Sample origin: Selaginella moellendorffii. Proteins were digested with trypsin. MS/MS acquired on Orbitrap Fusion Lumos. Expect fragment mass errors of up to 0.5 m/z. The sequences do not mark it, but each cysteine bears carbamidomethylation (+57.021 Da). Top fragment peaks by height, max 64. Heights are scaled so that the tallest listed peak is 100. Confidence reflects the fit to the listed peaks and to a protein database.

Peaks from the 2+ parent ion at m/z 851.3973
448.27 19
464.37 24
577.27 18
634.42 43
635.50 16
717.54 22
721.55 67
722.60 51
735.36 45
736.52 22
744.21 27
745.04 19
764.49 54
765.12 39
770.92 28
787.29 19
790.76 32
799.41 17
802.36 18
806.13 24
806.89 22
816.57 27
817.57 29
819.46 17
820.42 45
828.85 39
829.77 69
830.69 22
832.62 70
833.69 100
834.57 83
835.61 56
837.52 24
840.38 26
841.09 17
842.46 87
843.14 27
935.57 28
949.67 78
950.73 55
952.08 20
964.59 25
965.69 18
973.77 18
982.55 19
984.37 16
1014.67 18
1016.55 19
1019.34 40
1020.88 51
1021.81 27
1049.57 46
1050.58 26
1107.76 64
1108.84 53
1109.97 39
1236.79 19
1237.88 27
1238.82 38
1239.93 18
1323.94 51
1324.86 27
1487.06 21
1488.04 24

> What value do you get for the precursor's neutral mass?
It comes to 1700.780 Da, via (m/z − 1.00728) × 2.

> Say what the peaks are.
464.37  y4
634.42  y6 +GL
721.55  y7 +S
949.67  y9 +VE
1020.88  y10 +A
1107.76  y11 +S
1236.79  y12 +E
1323.94  y13 +S
1487.06  y14 +Y
744.21  y14(2+)
1238.82  b12
448.27  b4-H2O
964.59  b9-NH3
577.27  b5-H2O or y5
842.46  precursor-H2O(2+)
635.50  y6 13C
950.73  y9 13C
965.69  b9-NH3 13C
1021.81  y10 13C
1108.84  y11 13C
1239.93  b12 13C
1324.86  y13 13C
1488.04  y14 13C

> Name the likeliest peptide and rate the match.
NTYSESAVESGLTTDK
P(correct): 0.98

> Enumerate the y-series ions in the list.
y4, y6, y7, y9, y10, y11, y12, y13 and y14.

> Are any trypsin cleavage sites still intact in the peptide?
None were missed.

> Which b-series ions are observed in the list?
b12.